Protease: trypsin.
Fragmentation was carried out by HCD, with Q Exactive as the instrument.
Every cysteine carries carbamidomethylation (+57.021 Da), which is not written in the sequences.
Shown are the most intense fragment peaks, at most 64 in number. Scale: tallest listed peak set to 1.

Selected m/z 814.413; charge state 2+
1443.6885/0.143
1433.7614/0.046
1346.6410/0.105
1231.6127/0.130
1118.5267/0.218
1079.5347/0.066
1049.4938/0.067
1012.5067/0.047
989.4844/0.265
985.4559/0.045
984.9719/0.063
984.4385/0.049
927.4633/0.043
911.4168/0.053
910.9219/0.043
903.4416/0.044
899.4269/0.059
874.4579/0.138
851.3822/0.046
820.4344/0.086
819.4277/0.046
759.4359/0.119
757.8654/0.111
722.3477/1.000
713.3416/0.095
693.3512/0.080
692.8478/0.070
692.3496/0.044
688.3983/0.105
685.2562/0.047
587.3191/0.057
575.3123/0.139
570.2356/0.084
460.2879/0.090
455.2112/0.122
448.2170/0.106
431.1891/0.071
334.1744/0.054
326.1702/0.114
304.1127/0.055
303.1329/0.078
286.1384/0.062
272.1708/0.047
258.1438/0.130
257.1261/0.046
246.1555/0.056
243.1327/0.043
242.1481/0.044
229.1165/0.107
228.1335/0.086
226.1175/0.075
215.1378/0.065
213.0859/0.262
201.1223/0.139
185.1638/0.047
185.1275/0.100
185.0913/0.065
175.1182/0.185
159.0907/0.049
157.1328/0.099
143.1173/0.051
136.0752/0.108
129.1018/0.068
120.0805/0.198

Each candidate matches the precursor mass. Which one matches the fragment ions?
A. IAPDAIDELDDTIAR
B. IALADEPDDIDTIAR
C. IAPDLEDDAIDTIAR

(C)

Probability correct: 0.99
Assigned peaks: y1 +R at 175.12, y2 +A at 246.16, y4 +TI at 460.29, y5 +D at 575.31, y6 +I at 688.40, y7 +A at 759.44, y8 +D at 874.46, y9 +D at 989.48, y10 +E at 1118.53, y11 +L at 1231.61, y12 +D at 1346.64, y13 +P at 1443.69, y13^2 at 722.35, y14^2 +A at 757.87, b2 +IA at 185.13, y13-18^2 at 713.34, b8-18 at 851.38, a2 at 157.13, int. PD-28 at 185.09, int. DL-28 at 201.12, int. PD at 213.09, int. TI at 215.14, int. DL at 229.12, int. LE at 243.13, int. PDL at 326.17, int. PDLE at 455.21, int. PDLED at 570.24